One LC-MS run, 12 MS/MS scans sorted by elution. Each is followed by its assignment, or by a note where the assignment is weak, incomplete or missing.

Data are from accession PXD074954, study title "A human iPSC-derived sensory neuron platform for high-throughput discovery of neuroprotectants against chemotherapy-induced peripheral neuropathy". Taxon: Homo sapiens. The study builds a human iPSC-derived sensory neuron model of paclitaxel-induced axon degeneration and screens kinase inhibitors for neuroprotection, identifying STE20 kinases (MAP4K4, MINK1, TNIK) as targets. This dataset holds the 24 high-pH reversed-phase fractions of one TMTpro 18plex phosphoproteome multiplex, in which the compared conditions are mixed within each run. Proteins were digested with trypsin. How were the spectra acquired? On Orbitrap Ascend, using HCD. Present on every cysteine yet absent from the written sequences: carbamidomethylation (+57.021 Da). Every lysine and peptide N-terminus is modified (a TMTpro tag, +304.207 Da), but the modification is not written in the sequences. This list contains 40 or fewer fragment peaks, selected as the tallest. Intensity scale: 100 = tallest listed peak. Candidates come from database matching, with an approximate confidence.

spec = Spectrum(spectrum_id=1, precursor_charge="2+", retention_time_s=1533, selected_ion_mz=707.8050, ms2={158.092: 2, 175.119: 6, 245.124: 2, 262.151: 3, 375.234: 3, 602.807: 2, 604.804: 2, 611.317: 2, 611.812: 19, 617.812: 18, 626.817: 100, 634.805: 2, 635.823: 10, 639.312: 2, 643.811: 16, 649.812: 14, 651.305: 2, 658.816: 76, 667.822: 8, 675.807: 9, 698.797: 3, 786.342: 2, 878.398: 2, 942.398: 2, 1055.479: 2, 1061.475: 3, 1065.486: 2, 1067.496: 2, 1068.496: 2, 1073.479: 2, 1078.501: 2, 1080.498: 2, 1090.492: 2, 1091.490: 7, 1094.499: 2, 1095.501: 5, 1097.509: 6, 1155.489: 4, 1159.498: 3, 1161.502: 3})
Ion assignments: 175.119 = y(1), 262.151 = y(2), 375.234 = y(3), 639.312 = b(3), 786.342 = b(4), 158.092 = y(1)-NH3, 245.124 = y(2)-NH3, 942.398 = b(6)-H3PO4, 1055.479 = b(7)-H3PO4, 611.317 = a(3), 658.816 = precursor-H3PO4^2+, 675.807 = precursor-CH4SO^2+, 698.797 = precursor-H2O^2+
Candidate: CSSM[+15.9949]S[+79.9663]SLSR
Conf.: weak, 50%
Competing matches: CSSM[+15.9949]SS[+79.9663]LSR (weak, 45%)
Same sequence; the site is what is uncertain.
Neutral mass: 1413.595 Da

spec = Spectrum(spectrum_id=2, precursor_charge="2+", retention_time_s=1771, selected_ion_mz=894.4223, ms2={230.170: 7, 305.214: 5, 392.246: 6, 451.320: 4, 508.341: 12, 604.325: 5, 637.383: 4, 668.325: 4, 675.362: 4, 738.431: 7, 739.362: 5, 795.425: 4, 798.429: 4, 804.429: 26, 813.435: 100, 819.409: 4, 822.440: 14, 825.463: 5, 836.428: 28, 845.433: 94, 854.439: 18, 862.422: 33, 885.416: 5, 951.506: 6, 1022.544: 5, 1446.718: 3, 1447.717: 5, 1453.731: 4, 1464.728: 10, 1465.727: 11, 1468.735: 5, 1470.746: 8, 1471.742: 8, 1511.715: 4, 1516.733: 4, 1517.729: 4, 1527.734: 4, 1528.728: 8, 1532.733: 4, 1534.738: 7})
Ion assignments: 451.320 = y(1), 508.341 = y(2), 637.383 = y(3), 738.431 = y(4), 825.463 = y(5), 392.246 = b(1), 668.325 = b(3), 739.362 = b(4), 951.506 = y(7)-H3PO4, 1022.544 = y(8)-H3PO4, 604.325 = b(3)-CH4SO, 675.362 = b(4)-CH4SO, 845.433 = precursor-H3PO4^2+, 862.422 = precursor-CH4SO^2+, 885.416 = precursor-H2O^2+, 305.214 = whole tag
Candidate: SM[+15.9949]EAGS[+79.9663]STEGK
Conf.: strong, 95%
Formula: C57[13C]14H121N14[15N]4O30PS
Bonds covered: 8 of 10
Neutral mass: 1786.830 Da

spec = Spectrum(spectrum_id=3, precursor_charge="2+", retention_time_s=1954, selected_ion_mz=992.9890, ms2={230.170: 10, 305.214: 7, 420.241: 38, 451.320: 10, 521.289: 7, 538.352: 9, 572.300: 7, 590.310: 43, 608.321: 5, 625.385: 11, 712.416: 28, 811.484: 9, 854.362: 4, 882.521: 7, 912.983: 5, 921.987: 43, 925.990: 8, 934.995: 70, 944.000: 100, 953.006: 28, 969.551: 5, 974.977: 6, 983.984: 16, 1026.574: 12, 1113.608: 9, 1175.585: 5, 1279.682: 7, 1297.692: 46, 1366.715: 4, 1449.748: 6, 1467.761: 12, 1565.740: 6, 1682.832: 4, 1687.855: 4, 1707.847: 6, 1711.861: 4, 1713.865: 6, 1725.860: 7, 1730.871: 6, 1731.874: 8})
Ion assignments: 451.320 = y(1), 538.352 = y(2), 625.385 = y(3), 712.416 = y(4), 811.484 = y(5), 882.521 = y(6), 969.551 = y(7), 1026.574 = y(8), 1113.608 = y(9), 1297.692 = y(11), 1565.740 = y(13), 420.241 = b(1), 521.289 = b(2), 1279.682 = y(11)-H2O, 1366.715 = y(12)-H3PO4, 1467.761 = y(13)-H3PO4, 590.310 = b(3)-H3PO4, 854.362 = b(5)-H2O, 1175.585 = b(10)-H3PO4, 944.000 = precursor-H3PO4^2+, 983.984 = precursor-H2O^2+, 305.214 = whole tag
Candidate: DTS[+79.9663]PSSGSAVSSSK
Conf.: moderate, 75%
Competing matches: DTSPS[+79.9663]SGSAVSSSK (very weak, 20%)
Same sequence; the site is what is uncertain.
Neutral mass: 1983.963 Da

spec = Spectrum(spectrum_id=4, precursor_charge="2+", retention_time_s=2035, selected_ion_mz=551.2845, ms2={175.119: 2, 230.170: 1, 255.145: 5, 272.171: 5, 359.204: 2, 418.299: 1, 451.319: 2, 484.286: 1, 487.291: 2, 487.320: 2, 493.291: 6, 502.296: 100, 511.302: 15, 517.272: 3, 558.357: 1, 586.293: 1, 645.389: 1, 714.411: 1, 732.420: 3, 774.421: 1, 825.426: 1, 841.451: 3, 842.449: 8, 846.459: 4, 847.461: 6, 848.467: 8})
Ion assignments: 175.119 = y(1), 272.171 = y(2), 359.204 = y(3), 517.272 = y(5), 418.299 = b(1), 255.145 = y(2)-NH3, 586.293 = y(6)-H3PO4, 487.320 = b(2)-H3PO4, 558.357 = b(3)-H3PO4, 645.389 = b(4)-H3PO4, 732.420 = b(5)-H3PO4, 502.296 = precursor-H3PO4^2+
Candidate: IS[+79.9663]ASSPR
Conf.: moderate, 80%
Competing matches: LS[+79.9663]ASSPR (very weak, 20%)
Mass alone cannot separate the I and L versions.
Neutral mass: 1100.554 Da

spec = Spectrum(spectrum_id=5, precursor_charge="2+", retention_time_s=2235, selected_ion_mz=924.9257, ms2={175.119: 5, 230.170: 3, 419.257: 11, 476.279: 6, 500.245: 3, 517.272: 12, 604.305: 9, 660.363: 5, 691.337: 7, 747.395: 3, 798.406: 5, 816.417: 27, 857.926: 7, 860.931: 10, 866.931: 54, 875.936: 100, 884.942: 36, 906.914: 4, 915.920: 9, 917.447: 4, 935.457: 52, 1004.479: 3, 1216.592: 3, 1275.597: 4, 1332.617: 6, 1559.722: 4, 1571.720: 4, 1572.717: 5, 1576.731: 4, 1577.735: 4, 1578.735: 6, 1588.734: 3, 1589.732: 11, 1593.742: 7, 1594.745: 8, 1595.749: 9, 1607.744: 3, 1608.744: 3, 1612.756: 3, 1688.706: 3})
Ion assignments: 175.119 = y(1), 517.272 = y(5), 604.305 = y(6), 691.337 = y(7), 935.457 = y(9), 419.257 = b(1), 476.279 = b(2), 660.363 = b(4), 747.395 = b(5), 500.245 = y(5)-NH3, 917.447 = y(9)-H2O, 1004.479 = y(10)-H3PO4, 1275.597 = y(13)-H3PO4, 1332.617 = y(14)-H3PO4, 816.417 = b(6)-H3PO4, 875.936 = precursor-H3PO4^2+, 915.920 = precursor-H2O^2+
Candidate: NGPSSS[+79.9663]PFSSPASSR
Conf.: very strong, 99%
Formula: C68[13C]7H119N20[15N]2O30P
Bonds covered: 9 of 14
Neutral mass: 1847.837 Da

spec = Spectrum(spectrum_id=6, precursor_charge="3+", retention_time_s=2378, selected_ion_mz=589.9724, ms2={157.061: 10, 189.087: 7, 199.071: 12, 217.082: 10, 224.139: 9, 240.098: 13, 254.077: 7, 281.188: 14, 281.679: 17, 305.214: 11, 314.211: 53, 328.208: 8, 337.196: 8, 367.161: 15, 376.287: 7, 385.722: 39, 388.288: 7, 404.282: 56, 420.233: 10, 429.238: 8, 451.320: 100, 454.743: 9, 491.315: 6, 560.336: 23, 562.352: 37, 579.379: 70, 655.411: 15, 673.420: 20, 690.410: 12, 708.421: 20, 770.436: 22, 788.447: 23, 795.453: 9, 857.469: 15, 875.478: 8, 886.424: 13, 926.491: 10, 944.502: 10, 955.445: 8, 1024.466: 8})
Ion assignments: 451.320 = y(1), 579.379 = y(2), 708.421 = y(3), 795.453 = y(4), 404.282 = b(1), 491.315 = b(2), 886.424 = b(5), 562.352 = y(2)-NH3, 281.679 = y(2)-NH3^2+, 690.410 = y(3)-H2O, 560.336 = b(3)-H3PO4, 673.420 = b(4)-H3PO4, 788.447 = b(5)-H3PO4, 875.478 = b(6)-H3PO4, 955.445 = b(6)-H2O, 376.287 = a(1), 189.087 = int. SE-CO, 199.071 = int. SE-H2O, 217.082 = int. SE, 305.214 = whole tag
Candidate: VSS[+79.9663]IDSSEQK
Conf.: very strong, 98%
Formula: C59[13C]14H125N14[15N]4O29P
Bonds covered: 7 of 9
Neutral mass: 1766.895 Da

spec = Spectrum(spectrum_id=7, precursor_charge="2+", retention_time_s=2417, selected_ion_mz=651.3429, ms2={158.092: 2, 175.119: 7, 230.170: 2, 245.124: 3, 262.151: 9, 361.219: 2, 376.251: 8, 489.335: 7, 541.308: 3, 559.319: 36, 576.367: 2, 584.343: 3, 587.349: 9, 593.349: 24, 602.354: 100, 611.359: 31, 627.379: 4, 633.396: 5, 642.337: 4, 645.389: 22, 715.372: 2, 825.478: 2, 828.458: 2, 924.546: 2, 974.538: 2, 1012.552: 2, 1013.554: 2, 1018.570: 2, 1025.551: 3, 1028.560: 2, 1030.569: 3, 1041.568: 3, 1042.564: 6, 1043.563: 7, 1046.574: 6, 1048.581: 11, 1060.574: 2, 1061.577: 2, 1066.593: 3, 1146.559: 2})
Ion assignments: 175.119 = y(1), 262.151 = y(2), 361.219 = y(3), 559.319 = y(5), 376.251 = b(1), 489.335 = b(2), 576.367 = b(3), 158.092 = y(1)-NH3, 245.124 = y(2)-NH3, 541.308 = y(5)-H2O, 715.372 = y(7)-H3PO4, 828.458 = y(8)-H3PO4, 645.389 = b(4)-H3PO4, 602.354 = precursor-H3PO4^2+, 642.337 = precursor-H2O^2+
Candidate: AISS[+79.9663]PTVSR
Conf.: very strong, 99%
Formula: C46[13C]7H94N13[15N]2O20P
Bonds covered: 7 of 8
Neutral mass: 1300.671 Da

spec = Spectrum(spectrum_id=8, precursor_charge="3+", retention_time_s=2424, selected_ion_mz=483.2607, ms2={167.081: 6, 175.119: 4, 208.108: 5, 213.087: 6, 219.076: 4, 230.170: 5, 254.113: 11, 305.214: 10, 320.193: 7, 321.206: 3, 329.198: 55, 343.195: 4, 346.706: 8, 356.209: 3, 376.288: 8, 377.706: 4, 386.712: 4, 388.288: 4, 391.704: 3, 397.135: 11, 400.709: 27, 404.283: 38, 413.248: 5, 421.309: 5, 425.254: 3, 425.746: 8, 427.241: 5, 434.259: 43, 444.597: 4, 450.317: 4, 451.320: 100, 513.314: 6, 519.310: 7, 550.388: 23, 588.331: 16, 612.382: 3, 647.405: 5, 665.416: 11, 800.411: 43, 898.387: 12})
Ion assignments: 451.320 = y(1), 550.388 = y(2), 665.416 = y(3), 404.283 = b(1), 519.310 = b(2), 898.387 = b(5), 647.405 = y(3)-H2O, 588.331 = b(3)-H3PO4, 800.411 = b(5)-H3PO4, 376.288 = a(1), 213.087 = int. PD, 305.214 = whole tag
Candidate: VDS[+79.9663]PDVK
Conf.: very strong, 99%
Formula: C48[13C]14H105N10[15N]4O22P
Bonds covered: 5 of 6
Neutral mass: 1446.760 Da

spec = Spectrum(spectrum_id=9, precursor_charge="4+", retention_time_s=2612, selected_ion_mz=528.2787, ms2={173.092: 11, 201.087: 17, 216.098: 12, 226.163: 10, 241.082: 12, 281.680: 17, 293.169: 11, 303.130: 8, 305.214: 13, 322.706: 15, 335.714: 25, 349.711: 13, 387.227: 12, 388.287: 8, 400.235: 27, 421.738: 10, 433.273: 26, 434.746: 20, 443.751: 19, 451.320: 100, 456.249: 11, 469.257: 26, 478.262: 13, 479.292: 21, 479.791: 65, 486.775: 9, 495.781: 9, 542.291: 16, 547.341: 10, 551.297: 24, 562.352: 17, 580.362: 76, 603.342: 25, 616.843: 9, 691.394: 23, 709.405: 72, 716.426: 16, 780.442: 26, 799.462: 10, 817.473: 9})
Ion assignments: 451.320 = y(1), 226.163 = y(1)^2+, 580.362 = y(2), 709.405 = y(3), 780.442 = y(4), 433.273 = b(1), 562.352 = y(2)-H2O, 281.680 = y(2)-H2O^2+, 691.394 = y(3)-H2O, 603.342 = b(3)-H3PO4, 716.426 = b(4)-H3PO4, 817.473 = b(5)-H3PO4, 173.092 = int. AE-CO, 201.087 = int. AE, 216.098 = int. SQ, 303.130 = int. SSQ, 305.214 = whole tag
Candidate: QTS[+79.9663]LTSSQLAEEK
Conf.: weak, 50%
Competing matches: QT[+79.9663]SLTSSQLAEEK (weak, 40%)
Same sequence; the site is what is uncertain.
Neutral mass: 2109.086 Da

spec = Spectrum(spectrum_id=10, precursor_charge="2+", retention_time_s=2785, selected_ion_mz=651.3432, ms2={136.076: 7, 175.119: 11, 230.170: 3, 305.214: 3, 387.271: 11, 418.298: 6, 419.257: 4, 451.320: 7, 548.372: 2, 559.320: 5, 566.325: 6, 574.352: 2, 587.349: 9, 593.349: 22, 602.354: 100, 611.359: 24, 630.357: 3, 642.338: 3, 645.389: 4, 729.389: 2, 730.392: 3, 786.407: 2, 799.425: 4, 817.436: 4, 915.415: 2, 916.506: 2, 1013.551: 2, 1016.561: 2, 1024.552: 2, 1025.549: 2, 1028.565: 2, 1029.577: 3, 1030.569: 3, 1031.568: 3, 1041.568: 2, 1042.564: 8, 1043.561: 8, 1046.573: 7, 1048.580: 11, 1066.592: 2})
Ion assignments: 175.119 = y(1), 387.271 = y(3), 630.357 = y(5), 418.298 = b(1), 915.415 = b(5), 786.407 = y(7)-H3PO4, 574.352 = b(3)-H3PO4, 817.436 = b(5)-H3PO4, 916.506 = b(6)-H3PO4, 602.354 = precursor-H3PO4^2+, 642.338 = precursor-H2O^2+, 305.214 = whole tag
Candidate: LSS[+79.9663]QDVLR
Conf.: weak, 60%
Competing matches: LS[+79.9663]SQDVLR (weak, 40%)
Same sequence; the site is what is uncertain.
Neutral mass: 1300.672 Da

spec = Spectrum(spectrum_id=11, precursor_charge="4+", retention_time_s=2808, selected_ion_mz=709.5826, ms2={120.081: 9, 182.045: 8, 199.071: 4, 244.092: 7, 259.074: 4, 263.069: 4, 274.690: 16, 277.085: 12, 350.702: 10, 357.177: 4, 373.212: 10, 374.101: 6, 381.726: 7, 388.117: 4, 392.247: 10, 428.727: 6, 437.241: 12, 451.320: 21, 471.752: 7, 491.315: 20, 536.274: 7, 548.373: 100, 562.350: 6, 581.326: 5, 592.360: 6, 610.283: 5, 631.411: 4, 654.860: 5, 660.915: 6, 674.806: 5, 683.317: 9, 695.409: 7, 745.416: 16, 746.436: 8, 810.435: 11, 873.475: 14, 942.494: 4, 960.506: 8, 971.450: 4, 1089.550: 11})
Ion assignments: 451.320 = y(1), 548.373 = y(2), 274.690 = y(2)^2+, 695.409 = y(3), 810.435 = y(4), 392.247 = b(1), 491.315 = b(2), 562.350 = b(3), 971.450 = b(6), 631.411 = y(3)-CH4SO, 746.436 = y(4)-CH4SO, 745.416 = b(5)-H3PO4, 873.475 = b(6)-H3PO4, 960.506 = b(7)-H3PO4, 1089.550 = b(8)-H3PO4, 244.092 = int. QD, 259.074 = int. EM[+15.9949]-H2O, 263.069 = int. DM[+15.9949], 277.085 = int. EM[+15.9949], 357.177 = int. LQD, 120.081 = immonium F
Candidate: SVAS[+79.9663]NQSEM[+15.9949]EFSSLQDM[+15.9949]PK
Conf.: very strong, 99%
Formula: C103[13C]14H190N25[15N]4O45PS2
Bonds covered: 8 of 18
Neutral mass: 2834.301 Da

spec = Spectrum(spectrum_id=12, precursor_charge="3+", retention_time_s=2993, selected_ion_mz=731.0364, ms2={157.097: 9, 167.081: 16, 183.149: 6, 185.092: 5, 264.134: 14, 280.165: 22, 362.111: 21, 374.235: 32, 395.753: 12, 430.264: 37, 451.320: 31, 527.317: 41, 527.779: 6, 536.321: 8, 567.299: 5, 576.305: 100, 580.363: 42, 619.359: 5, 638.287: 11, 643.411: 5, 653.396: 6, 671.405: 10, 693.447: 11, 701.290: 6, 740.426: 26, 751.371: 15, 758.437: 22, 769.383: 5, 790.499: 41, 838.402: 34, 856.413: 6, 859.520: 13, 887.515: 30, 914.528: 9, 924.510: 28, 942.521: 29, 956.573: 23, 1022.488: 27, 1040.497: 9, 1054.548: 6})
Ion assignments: 451.320 = y(1), 580.363 = y(2), 693.447 = y(3), 790.499 = y(4), 395.753 = y(4)^2+, 1054.548 = y(6), 527.779 = y(6)^2+, 576.305 = y(7)^2+, 769.383 = b(4), 856.413 = b(5), 1040.497 = b(7), 859.520 = y(5)-H3PO4, 430.264 = y(5)-H3PO4^2+, 956.573 = y(6)-H3PO4, 527.317 = y(7)-H3PO4^2+, 567.299 = y(7)-H2O^2+, 619.359 = y(9)-H3PO4^2+, 638.287 = b(3)-H2O, 671.405 = b(4)-H3PO4, 751.371 = b(4)-H2O, 758.437 = b(5)-H3PO4, 838.402 = b(5)-H2O, 942.521 = b(7)-H3PO4, 1022.488 = b(7)-H2O, 157.097 = int. PS-CO, 167.081 = int. PS-H2O, 185.092 = int. PS, 362.111 = int. PPS[+79.9663], 701.290 = int. PPS[+79.9663]PLE
Candidate: S[+79.9663]PSLSPSPPS[+79.9663]PLEK
Conf.: very strong, 99%
Formula: C79[13C]14H155N17[15N]4O34P2
Bonds covered: 8 of 13
Neutral mass: 2190.087 Da